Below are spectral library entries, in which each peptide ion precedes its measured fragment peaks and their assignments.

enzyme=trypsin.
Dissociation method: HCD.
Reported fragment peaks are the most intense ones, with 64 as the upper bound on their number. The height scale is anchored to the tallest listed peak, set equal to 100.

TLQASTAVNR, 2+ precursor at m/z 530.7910
74.061	13	a1
84.045	25	immonium Q-NH3
84.082	18	?
86.097	55	immonium L/I
87.056	4	immonium N
88.040	6	?
101.072	62	immonium Q
102.056	6	?
110.072	11	?
112.087	5	immonium R-NH3
113.071	4	?
115.087	6	?
116.072	5	?
120.081	20	?
129.066	9	?
129.102	18	?
130.087	7	?
143.118	13	?
147.113	18	?
155.082	5	?
158.093	8	y1-NH3
159.077	5	int AS
159.092	4	?
173.129	9	?
175.119	51	y1
185.165	5	?
187.127	4	?
187.145	100	a2
197.129	5	b2-H2O
199.181	5	?
200.104	11	int QA
215.140	20	b2
218.151	11	?
227.177	5	?
229.130	4	?
239.114	5	?
242.152	5	int LQ
271.178	8	?
272.137	6	y2-NH3
276.136	5	?
285.135	9	?
288.205	6	?
289.164	7	y2
305.182	13	?
314.209	5	?
343.200	8	b3
344.172	7	?
369.703	5	?
388.234	8	y3
414.721	25	y8-H2O 2+
459.271	10	y4
465.786	7	?
513.322	7	?
514.266	4	?
560.317	10	y5
640.344	5	?
647.346	29	y6
658.319	9	?
659.414	8	?
718.385	41	y7
737.394	6	?
829.415	8	y8-NH3
846.445	32	y8
862.425	6	?
Match probability: 0.99

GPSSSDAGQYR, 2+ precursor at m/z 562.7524
82.693	4	?
84.045	9	immonium Q-NH3
84.082	9	?
86.097	18	?
87.056	6	?
101.072	5	immonium Q
106.897	5	?
110.072	32	?
112.576	6	?
112.714	5	?
125.229	6	?
127.087	100	a2
129.103	19	?
130.086	6	?
136.075	11	immonium Y
138.055	6	?
147.113	19	?
155.082	75	b2
155.118	7	?
156.077	36	?
157.097	9	int PS-CO
157.385	5	?
175.120	21	y1
183.111	6	?
185.092	14	int PS
193.114	6	?
197.092	11	?
200.371	5	?
209.129	11	?
215.688	5	?
223.040	6	?
224.104	11	b3-H2O
225.097	5	?
242.114	23	b3
243.112	7	?
274.585	6	?
283.142	10	?
293.124	10	?
311.136	9	b4-H2O
315.203	6	?
348.234	9	?
522.703	6	?
523.264	22	y4
534.246	14	y10 2+
551.636	6	?
579.927	20	?
594.302	62	y5
709.327	34	y6
712.290	7	?
796.361	41	y7
883.391	45	y8
900.464	12	?
952.404	10	?
967.534	7	?
970.424	64	y9
Match probability: 0.99

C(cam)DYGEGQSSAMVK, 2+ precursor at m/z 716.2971
104.054	8	immonium M
110.072	16	?
126.055	5	?
129.103	17	y1-H2O
130.087	14	y1-NH3
133.043	39	a1
136.076	46	immonium Y
138.055	10	?
139.050	5	?
147.113	32	y1
157.061	9	?
175.119	21	?
184.073	20	?
185.056	35	?
187.071	7	int GE
199.180	6	?
201.124	5	?
204.086	5	?
221.092	9	int YG
230.060	32	?
246.181	17	y2
247.108	5	?
248.070	13	a2
251.103	8	?
253.093	10	?
259.038	5	?
259.075	7	?
265.118	6	?
276.065	100	b2
293.113	21	?
310.177	11	?
316.151	6	?
350.136	5	int YGE
351.132	7	?
369.141	11	?
377.149	6	int SSAM
377.222	11	y3
401.289	8	?
406.198	10	?
411.130	6	a3
423.260	9	?
439.128	26	b3
448.259	10	y4
450.142	5	?
496.149	8	b4
535.289	8	y5
603.773	18	?
619.344	6	?
622.326	20	y6
698.426	5	?
707.292	6	precursor-H2O 2+
750.379	5	y7
807.402	49	y8
855.384	8	?
936.437	12	y9
954.456	7	?
993.464	44	y10
994.480	18	?
1030.538	5	?
1037.375	6	b10-H2O
1069.481	12	?
1156.542	19	y11
1157.525	14	?
1272.558	6	?
Match probability: 0.99

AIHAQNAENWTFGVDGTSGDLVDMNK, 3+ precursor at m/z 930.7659
204.087	67	?
221.129	25	int TF-CO
226.119	34	?
227.104	23	?
229.119	21	int DL
249.124	29	int TF
261.156	43	y2
263.140	39	?
322.188	41	b3
392.196	50	y3
393.225	29	b4
507.226	100	y4
521.283	32	b5
568.267	27	b10 2+
568.769	32	y11 2+
596.282	20	?
606.295	33	y5
619.292	25	?
635.333	22	b6
690.325	31	?
706.364	43	b7
719.375	49	y6
720.839	29	b13 2+
751.880	32	?
761.865	21	b14-NH3 2+
762.398	23	?
835.401	63	b8
891.429	54	y8
918.484	21	?
921.455	28	a9
949.446	93	b9
967.510	21	?
978.452	69	y9
1073.486	21	?
1075.452	21	?
1079.513	20	y10
1089.511	58	?
1107.538	28	a10
1118.527	23	y11-H2O
1127.123	20	?
1135.524	46	b10
1136.529	100	y11
1139.552	54	?
1177.601	21	?
1189.534	22	?
1190.550	23	y22-H2O 2+
1218.572	33	b11-H2O
1219.567	38	b11-NH3
1234.621	86	?
1236.584	34	b11
1251.540	93	y12
1275.644	22	?
1289.616	24	?
1347.726	23	?
1355.625	25	?
1390.649	21	?
1407.655	54	y14
1408.635	44	?
1418.758	35	?
1498.725	22	?
1500.736	28	?
1501.746	58	?
1633.824	22	?
1927.750	23	?
Match probability: 0.99